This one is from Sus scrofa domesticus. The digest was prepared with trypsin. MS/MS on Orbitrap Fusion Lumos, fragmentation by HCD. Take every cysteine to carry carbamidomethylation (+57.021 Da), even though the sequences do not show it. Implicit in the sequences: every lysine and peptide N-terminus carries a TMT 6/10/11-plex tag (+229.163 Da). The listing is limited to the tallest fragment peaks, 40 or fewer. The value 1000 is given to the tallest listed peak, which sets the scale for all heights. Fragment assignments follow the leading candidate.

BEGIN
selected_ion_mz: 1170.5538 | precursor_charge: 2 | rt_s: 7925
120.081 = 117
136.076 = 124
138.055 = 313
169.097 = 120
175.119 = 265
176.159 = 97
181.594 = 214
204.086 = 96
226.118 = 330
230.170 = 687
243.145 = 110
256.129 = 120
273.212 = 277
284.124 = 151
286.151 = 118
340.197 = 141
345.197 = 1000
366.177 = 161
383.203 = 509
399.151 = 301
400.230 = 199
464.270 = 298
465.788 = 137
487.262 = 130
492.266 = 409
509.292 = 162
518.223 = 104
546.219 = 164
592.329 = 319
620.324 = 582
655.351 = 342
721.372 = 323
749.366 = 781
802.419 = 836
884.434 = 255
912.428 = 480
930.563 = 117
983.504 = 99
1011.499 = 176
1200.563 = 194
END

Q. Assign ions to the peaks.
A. 120.081 is imm(F), 136.076 is imm(Y), 169.097 is PA internal, 175.119 is y1, 226.118 is PQ internal, 230.170 is cleaved tag, 256.129 is PAS internal, 284.124 is EPG internal, 286.151 is y2-NH3, 345.197 is b1, 383.203 is y3-NH3, 399.151 is PGED internal, 400.230 is y3, 464.270 is a2, 487.262 is y4, 492.266 is b2, 546.219 is PGEDF internal, 592.329 is a3, 620.324 is b3, 655.351 is y6, 721.372 is a4, 749.366 is b4, 802.419 is y7, 884.434 is a5, 912.428 is b5, 983.504 is a6, 1011.499 is b6, 1200.563 is y11

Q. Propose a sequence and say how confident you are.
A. {"DFQEYVEPGEDFPASPQR": 0.99}

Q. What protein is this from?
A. Dynein light intermediate chain (DYNC1LI1, A0A8D1GV54), residues 193 to 210; number of other genes with the same peptide: 12.

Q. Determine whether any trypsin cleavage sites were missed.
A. Missed cleavages: none.

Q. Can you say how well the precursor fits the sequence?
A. The computed m/z is 1170.5527; the error is therefore +0.9 ppm.

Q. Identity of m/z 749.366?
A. m/z 749.366 = b4; the first 4 residues (DFQE), charge 1+.